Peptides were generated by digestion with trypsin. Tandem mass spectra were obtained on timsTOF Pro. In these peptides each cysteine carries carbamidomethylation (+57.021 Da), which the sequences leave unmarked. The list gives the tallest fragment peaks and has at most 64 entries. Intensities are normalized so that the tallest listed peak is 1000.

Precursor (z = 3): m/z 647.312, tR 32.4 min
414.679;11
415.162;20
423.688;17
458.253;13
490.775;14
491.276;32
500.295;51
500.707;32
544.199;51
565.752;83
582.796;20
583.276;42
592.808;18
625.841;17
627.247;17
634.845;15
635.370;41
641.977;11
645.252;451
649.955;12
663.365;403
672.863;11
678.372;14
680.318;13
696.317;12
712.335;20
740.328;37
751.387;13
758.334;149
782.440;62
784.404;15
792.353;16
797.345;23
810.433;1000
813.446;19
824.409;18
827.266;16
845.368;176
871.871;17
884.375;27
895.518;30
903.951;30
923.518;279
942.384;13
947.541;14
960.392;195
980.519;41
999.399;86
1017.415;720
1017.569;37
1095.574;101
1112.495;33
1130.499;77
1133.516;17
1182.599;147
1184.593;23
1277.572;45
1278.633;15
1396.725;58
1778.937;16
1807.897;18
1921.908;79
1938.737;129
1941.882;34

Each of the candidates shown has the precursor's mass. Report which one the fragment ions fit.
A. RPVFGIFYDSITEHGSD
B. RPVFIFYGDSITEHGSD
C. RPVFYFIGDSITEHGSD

Choice C, RPVFYFIGDSITEHGSD. b and y ions matched: 13 for A, 15 for B and 19 for C.

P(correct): 0.99
Identified fragments: 810.433 b6, 1017.415 y10, 645.252 y6, 663.365 b5, 923.518 b7, 960.392 y9, 845.368 y8, 758.334 y7, 1182.599 b10, 1095.574 b9, 999.399 y10-18, 565.752 y11(2+), 1130.499 y11, 782.440 a6, 1396.725 b12, 544.199 y5, 500.295 b4, 1277.572 y12, 635.370 a5, 740.328 y7-18, 1112.495 y11-18, 895.518 a7, 903.951 b16(2+), 415.162 y4, 582.796 b10-18(2+), 627.247 y6-18, 490.775 b8(2+), 942.384 y9-18